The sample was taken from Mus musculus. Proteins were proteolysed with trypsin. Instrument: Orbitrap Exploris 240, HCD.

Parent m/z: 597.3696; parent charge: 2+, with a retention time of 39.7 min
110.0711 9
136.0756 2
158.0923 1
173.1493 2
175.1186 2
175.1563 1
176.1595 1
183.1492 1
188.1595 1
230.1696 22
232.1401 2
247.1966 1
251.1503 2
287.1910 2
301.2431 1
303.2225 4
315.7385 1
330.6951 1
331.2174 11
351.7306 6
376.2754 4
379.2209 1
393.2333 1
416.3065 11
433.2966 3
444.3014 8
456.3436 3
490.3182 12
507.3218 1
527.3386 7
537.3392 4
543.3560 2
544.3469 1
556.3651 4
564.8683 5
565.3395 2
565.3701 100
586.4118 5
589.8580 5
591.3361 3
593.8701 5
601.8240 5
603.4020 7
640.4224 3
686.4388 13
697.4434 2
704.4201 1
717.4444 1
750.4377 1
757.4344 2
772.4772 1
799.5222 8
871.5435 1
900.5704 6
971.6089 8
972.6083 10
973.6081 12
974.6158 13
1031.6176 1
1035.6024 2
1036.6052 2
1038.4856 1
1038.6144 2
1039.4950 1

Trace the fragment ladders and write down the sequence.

Precursor m/z = 597.3696, charge = 2+, neutral mass = 1192.725 Da.

Stepping through the y ions from the C-terminus, beginning from water plus a proton (19.018):
y1 376.2754: +357.2576 = K(+229.16)
y2 433.2966: +57.0212 = G
y3 490.3182: +57.0216 = G
y4 603.4020: +113.0838 = L/I
y5 750.4377: +147.0357 = M(+15.99)
What remains between the final y ion and the whole peptide (MH+)? 443.29 = possibly L/I + T, after taking off the terminal +229.16 (order not shown)

For the b series, read from the N-terminus and start from a proton (1.007):
b1 331.2174: +330.2101 = T with the terminal +229.16
b2 444.3014: +113.0840 = L/I
b3 591.3361: +147.0347 = M(+15.99)
b4 704.4201: +113.0840 = L/I
Remaining mass between the last b ion and MH+ - H2O: 471.30 = possibly K(+229.16) + N (order not shown)

The match is the peptide [TMT6plex]-TIM[Oxidation]IGGK[TMT6plex]. Its calculated mass is 1192.726 Da. Note that the steps do not separate L from I.

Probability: 0.99
Fragment annotation:
mz,ion
565.37,precursor-CH4SO++
230.17,whole tag
686.44,y5-CH4SO
490.32,y3
416.31,a2
331.22,b1
799.52,y6-CH4SO
444.30,b2
527.34,b3-CH4SO
603.40,y4
376.28,y1
303.22,a1
640.42,b4-CH4SO
591.34,b3
433.30,y2
697.44,b5-CH4SO
750.44,y5
704.42,b4